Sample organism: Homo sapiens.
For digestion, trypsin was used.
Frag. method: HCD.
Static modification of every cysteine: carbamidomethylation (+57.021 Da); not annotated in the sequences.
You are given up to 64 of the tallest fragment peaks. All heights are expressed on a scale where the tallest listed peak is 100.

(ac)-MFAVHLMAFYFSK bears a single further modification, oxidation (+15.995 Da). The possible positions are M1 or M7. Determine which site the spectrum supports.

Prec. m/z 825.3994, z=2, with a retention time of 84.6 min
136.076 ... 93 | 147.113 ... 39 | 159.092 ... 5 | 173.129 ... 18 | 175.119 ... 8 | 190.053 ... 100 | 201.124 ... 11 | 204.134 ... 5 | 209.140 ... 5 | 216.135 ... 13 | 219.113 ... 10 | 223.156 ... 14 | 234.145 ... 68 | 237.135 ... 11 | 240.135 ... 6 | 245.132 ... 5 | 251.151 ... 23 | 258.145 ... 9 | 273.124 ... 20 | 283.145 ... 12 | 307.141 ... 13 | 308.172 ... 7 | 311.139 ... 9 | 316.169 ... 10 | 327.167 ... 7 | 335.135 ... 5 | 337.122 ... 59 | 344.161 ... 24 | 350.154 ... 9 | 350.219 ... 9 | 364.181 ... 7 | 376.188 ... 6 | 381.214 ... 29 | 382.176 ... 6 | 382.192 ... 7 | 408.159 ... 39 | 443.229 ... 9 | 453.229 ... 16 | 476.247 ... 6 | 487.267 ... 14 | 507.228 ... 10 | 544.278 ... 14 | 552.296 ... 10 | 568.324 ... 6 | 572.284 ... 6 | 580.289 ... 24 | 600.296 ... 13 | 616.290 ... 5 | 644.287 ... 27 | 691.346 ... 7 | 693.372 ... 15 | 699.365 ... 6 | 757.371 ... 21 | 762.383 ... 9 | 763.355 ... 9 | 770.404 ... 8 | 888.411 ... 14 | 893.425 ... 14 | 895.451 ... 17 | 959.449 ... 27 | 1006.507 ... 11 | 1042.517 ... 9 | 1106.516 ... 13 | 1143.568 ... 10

The peptide is (ac)-M(ox)FAVHLMAFYFSK; the site is M1. ion(s): b_1 at 190.053, b_2 at 337.122 and b_3 at 408.159 | fits: M1 | does not fit: M7.

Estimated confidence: firm
Explained peaks: 136.076 immonium Y, 147.113 y_1, 190.053 b_1, 209.140 internal VH-CO, 216.135 y_2-H2O, 219.113 internal FA, 223.156 internal HL-CO, 234.145 y_2, 237.135 internal VH, 245.132 internal LM, 251.151 internal HL, 273.124 b_2-CH4SO, 283.145 internal FY-CO, 308.172 internal AVH, 311.139 internal FY, 316.169 internal LMA, 337.122 b_2, 344.161 b_3-CH4SO, 350.154 internal MAF, 350.219 internal VHL, 381.214 y_3, 382.176 internal AFY, 382.192 internal HLM, 408.159 b_3, 443.229 b_4-CH4SO, 453.229 internal HLMA, 507.228 b_4, 544.278 y_4, 572.284 y_9++, 580.289 b_5-CH4SO, 616.290 a_5, 644.287 b_5, 691.346 y_5, 693.372 b_6-CH4SO, 757.371 b_6, 762.383 y_6, 888.411 b_7, 893.425 y_7, 895.451 b_8-CH4SO, 959.449 b_8, 1006.507 y_8, 1042.517 b_9-CH4SO, 1106.516 b_9, 1143.568 y_9